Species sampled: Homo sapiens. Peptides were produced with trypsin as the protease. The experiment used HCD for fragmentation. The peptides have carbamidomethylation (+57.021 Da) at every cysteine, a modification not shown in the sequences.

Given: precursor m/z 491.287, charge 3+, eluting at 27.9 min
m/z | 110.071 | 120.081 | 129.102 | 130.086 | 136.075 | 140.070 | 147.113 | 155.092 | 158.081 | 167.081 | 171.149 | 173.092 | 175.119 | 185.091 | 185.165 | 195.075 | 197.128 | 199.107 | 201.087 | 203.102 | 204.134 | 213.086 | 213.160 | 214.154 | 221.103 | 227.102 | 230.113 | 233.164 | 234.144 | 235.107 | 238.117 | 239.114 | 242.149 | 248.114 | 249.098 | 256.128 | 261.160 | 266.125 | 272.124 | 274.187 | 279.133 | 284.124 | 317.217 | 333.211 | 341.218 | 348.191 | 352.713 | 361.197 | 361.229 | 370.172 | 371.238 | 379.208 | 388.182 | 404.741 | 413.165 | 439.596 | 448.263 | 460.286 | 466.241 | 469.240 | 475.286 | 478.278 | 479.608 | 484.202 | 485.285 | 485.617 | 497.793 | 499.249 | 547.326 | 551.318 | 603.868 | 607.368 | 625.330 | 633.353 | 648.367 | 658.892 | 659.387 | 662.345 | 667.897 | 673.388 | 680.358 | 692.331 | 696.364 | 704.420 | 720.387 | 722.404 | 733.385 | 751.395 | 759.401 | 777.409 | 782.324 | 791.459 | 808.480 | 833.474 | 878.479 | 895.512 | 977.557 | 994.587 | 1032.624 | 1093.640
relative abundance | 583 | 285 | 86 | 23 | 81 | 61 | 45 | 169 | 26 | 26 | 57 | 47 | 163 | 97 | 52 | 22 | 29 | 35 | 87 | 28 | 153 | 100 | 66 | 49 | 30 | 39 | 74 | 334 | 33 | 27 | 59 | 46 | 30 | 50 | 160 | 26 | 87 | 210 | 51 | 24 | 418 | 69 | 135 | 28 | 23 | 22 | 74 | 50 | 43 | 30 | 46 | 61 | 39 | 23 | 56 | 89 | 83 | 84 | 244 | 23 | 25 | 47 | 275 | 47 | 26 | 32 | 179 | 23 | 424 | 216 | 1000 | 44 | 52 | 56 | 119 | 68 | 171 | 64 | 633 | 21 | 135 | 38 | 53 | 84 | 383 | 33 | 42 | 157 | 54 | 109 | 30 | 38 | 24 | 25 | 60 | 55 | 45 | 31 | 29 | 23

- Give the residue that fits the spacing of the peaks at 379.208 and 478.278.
  For a gap of 99.070, the match is valine (V), with residue mass 99.068.

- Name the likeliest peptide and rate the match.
  HQLVVSSPPRPVR
Estimated probability: 99%

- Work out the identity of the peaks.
  H immonium (110.071), internal SP-18 (167.081), y1 (175.119), internal SP (185.091), internal LV-28 (185.165), internal PV (197.128), internal LV (213.160), internal QL-28 (214.154), internal QL (242.149), b2-18 (248.114), b2-17 (249.098), b2 (266.125), internal SSP (272.124), y2 (274.187), internal QLV (341.218), y6-17(2+) (352.713), b3-18 (361.197), y6(2+) (361.229), y3 (371.238), b3 (379.208), y7(2+) (404.741), y8(2+) (448.263), b4 (478.278), prec-18(3+) (485.285), prec-17(3+) (485.617), y9(2+) (497.793), y10(2+) (547.326), b10(2+) (551.318), y11(2+) (603.868), y5-17 (607.368), y12-18(2+) (658.892), y12-17(2+) (659.387), y12(2+) (667.897), y6-17 (704.420), b7-18 (733.385), b7 (751.395), y7-17 (791.459), y7 (808.480), y8-17 (878.479), y8 (895.512), y9-17 (977.557), y9 (994.587), y10 (1093.640)